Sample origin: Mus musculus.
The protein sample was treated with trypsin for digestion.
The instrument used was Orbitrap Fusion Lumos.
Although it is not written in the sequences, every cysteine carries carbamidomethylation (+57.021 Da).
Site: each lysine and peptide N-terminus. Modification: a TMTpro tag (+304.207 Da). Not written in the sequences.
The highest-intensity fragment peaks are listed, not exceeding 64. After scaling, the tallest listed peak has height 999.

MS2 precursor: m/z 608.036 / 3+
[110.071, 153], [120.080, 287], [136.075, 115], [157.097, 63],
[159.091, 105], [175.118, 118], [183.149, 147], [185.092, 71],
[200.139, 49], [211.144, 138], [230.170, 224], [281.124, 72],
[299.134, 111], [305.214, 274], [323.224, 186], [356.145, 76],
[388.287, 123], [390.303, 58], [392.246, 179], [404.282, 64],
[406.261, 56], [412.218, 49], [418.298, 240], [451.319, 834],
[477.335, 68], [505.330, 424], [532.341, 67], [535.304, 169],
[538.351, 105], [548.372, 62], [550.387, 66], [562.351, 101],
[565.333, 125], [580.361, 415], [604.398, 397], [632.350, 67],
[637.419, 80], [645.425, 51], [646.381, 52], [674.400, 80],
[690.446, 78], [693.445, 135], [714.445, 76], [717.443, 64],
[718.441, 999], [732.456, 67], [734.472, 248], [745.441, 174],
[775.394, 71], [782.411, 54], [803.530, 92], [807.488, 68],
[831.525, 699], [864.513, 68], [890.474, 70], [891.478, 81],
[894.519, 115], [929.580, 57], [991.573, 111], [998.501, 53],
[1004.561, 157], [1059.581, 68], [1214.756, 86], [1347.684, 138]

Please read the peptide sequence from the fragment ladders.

The neutral mass calculated from the precursor m/z 608.036 and charge 3+ is 1821.086 Da.

From the C-terminus, the y series, with water plus one proton (19.018) as its origin:
y1 451.319: +432.301 = K(+304.21)
y2 580.361: +129.042 = E
y3 693.445: +113.084 = L/I
y4 807.488: +114.043 = N
y5 894.519: +87.031 = S
y6 991.573: +97.054 = P
What remains between the final y ion and the whole peptide (MH+)? 830.52 = a gap, left open

b series, N-terminal residue first, counted from a proton (1.007):
b1 392.246: +391.239 = S with the terminal +304.21
b2 505.330: +113.084 = L/I
b3 604.398: +99.068 = V
b4 718.441: +114.043 = N
b5 831.525: +113.084 = L/I

SIVNLPSNLEK is the matched peptide, and its calculated mass is 1821.086 Da. These steps cannot tell L from I.

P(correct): 99%
Ions assigned:
- int(PS-CO), 157.097
- int(LP-CO), 183.149
- int(PS), 185.092
- int(LP), 211.144
- int(PSN-H2O), 281.124
- int(PSN), 299.134
- intact tag, 305.214
- b1, 392.246
- int(NLPS), 412.218
- y1, 451.319
- a2, 477.335
- b2, 505.330
- y2-H2O, 562.351
- y2, 580.361
- b3, 604.398
- a4, 690.446
- y3, 693.445
- b4, 718.441
- a5, 803.530
- y4, 807.488
- b5, 831.525
- y5, 894.519
- y6, 991.573